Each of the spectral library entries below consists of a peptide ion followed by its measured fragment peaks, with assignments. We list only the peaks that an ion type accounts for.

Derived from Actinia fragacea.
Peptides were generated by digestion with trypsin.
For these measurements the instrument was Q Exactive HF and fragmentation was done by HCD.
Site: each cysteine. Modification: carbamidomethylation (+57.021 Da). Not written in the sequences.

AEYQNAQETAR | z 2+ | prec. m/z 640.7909
101.071 16 Imm-Q
102.055 16 Imm-E
136.075 100 Imm-Y
173.091 27 a2
175.118 17 y1
201.086 39 b2
292.128 26 internal-YQ
347.204 12 y3
476.244 18 y4
587.278 10 y5-NH3
604.301 39 y5
675.338 40 y6
789.381 100 y7
900.410 18 y8-NH3
917.440 42 y8
1080.497 30 y9
Posterior probability: 0.90

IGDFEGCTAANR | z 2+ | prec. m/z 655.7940
102.055 11 Imm-E
120.081 31 Imm-F
133.043 15 Imm-C(cam)
171.113 18 b2
175.119 26 y1
244.129 16 internal-TAA
286.140 40 b3
360.199 12 y3
431.235 12 y4
532.284 22 y5
692.315 16 y6
749.335 100 y7
878.376 48 y8
1025.446 23 y9
1140.469 10 y10
1197.492 31 y11
Posterior probability: 0.99

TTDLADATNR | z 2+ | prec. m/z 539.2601
175.107 57 a2
175.118 18 y1
185.091 30 b2-H2O
189.086 8 internal-TD-CO
201.123 19 internal-DL-CO
203.102 36 b2
217.081 18 internal-TD
229.118 8 internal-DL
300.118 36 b3-H2O
318.128 46 b3
461.244 67 y4
576.270 66 y5
647.307 97 y6
760.392 46 y7
875.417 100 y8
Posterior probability: 0.99

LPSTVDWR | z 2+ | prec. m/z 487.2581
157.097 13 internal-PS-CO
158.091 1 y1-NH3
161.091 2 internal-ST-CO
167.081 4 internal-PS-H2O
175.118 8 y1
183.148 18 a2
185.091 16 internal-PS
189.086 2 internal-ST
211.143 10 b2
268.128 7 internal-PST-H2O
286.138 4 internal-PST
298.139 1 internal-TVD-H2O
298.175 3 b3
316.149 2 internal-TVD
329.667 3 y5-H2O²⁺
344.169 3 y2-NH3
361.196 100 y2
373.184 1 y6-H2O²⁺
381.211 2 b4-H2O
385.206 2 internal-PSTV
403.181 2 internal-STVD
421.709 2 y7-H2O²⁺
430.715 37 y7²⁺
459.195 2 y3-NH3
476.222 10 y3
500.232 15 internal-PSTVD
575.290 12 y4
613.315 2 b6
658.327 2 y5-H2O
676.338 31 y5
745.358 6 y6-H2O
763.369 86 y6
842.410 1 y7-H2O
860.422 33 y7
Posterior probability: 0.99

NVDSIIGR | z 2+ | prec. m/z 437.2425
143.117 13 internal-IG-CO
158.092 4 y1-NH3
171.112 6 internal-IG
173.128 7 internal-SI-CO
175.118 17 y1
183.112 7 internal-SI-H2O
186.123 94 a2
187.107 3 internal-VD-CO
197.091 4 b2-NH3
201.123 31 internal-SI
214.118 16 b2
215.102 3 internal-VD
232.139 10 y2
298.138 5 internal-DSI-H2O
316.148 5 internal-DSI
328.197 6 y3-NH3
345.223 19 y3
458.305 6 y4
545.338 41 y5
643.342 3 y6-NH3
660.364 100 y6
759.436 4 y7
Posterior probability: 0.99

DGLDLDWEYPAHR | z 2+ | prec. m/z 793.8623
110.071 5 Imm-H
136.075 6 Imm-Y
159.091 9 Imm-W
169.096 7 internal-PA
171.112 6 internal-GL
173.055 12 b2
175.118 34 y1
201.122 15 internal-LD-CO
229.117 19 internal-LD
258.143 17 a3
268.127 8 b3-H2O
286.138 42 b3
302.112 6 internal-DW
312.175 13 y2
316.128 5 internal-WE
344.142 10 internal-DLD
383.154 9 b4-H2O
383.212 9 y3
401.164 58 b4
431.153 5 internal-DWE
463.239 8 y4-NH3
479.726 5 y7²⁺
480.265 96 y4
486.252 10 a5
514.245 10 b5
593.779 5 y9²⁺
626.298 6 y5-NH3
629.271 10 b6
643.327 72 y5
754.356 6 y6-H2O
772.368 67 y6
815.347 5 b7
944.390 7 b8
958.446 97 y7
1055.458 6 y8-H2O
1056.446 7 y8-NH3
1073.473 100 y8
1107.457 5 b9
1186.556 35 y9
1301.586 37 y10
Posterior probability: 0.99